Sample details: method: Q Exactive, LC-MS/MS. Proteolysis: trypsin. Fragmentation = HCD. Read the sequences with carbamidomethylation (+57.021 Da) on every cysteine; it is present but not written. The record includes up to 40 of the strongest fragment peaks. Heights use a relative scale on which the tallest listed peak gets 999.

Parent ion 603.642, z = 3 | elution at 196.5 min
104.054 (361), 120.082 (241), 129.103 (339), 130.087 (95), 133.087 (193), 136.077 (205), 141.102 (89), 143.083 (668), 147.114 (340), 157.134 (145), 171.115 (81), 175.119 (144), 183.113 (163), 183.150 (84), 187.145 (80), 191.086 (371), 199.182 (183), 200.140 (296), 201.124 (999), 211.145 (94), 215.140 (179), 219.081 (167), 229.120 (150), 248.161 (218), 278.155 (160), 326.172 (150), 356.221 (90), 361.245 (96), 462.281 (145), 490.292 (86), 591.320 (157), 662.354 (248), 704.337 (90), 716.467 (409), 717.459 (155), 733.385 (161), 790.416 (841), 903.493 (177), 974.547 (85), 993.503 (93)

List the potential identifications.
  SMSSPTIMAIGAAELAMK (prob. 99%)

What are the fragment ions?
m/z 104.054: imm(M)
m/z 129.103: y1-H2O
m/z 130.087: y1-NH3
m/z 147.114: y1
m/z 191.086: a2
m/z 219.081: b2
m/z 278.155: y2
m/z 462.281: y4
m/z 591.320: y5
m/z 662.354: y6
m/z 704.337: b7
m/z 733.385: y7
m/z 790.416: y8
m/z 903.493: y9
m/z 974.547: y10

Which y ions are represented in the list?
y1, y2, y4, y5, y6, y7, y8, y9 and y10.

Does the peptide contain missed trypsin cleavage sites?
None.

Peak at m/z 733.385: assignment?
The peak at m/z 733.385 is assigned to y7, which represents the last 7 residues (AAELAMK), charge 1+.

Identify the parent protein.
3-oxoacyl-[acyl-carrier-protein] synthase, mitochondrial (OXSM, Q9NWU1), residues 114 to 131.